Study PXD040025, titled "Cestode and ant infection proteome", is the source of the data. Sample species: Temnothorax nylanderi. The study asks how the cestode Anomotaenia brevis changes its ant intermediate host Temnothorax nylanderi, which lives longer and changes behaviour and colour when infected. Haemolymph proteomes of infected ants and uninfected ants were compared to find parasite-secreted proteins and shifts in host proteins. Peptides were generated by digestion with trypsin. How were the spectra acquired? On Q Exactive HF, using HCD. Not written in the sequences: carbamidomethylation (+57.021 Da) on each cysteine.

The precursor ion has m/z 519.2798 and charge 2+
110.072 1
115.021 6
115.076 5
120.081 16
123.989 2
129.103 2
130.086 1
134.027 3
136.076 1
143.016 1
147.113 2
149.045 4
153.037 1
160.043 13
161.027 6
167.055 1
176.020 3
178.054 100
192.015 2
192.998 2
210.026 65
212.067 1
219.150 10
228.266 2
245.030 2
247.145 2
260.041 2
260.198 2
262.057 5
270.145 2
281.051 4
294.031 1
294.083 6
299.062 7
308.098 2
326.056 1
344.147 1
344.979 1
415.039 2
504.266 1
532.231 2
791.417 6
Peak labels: 147.113 = y1+ +K; 260.198 = y2+ +I; 504.266 = y4+ +ED; 791.417 = y7+ +STV; 247.145 = b2+ +FV; 129.103 = y1-H2O+; 130.086 = y1-NH3+; 219.150 = a2+; 120.081 = F immonium
Top hit: FVSTVEDIK
Confidence: good
Modifications: none; Chemical formula: C47H76N10O16; Error: +0.9 ppm; Explained intensity: 14%; Bond coverage: 4 of 8; Protein match: Epoxide hydrolase (LOC112459090, A0A6J1QAS4); Position in protein: 444-452; Observed mass: 1036.545 Da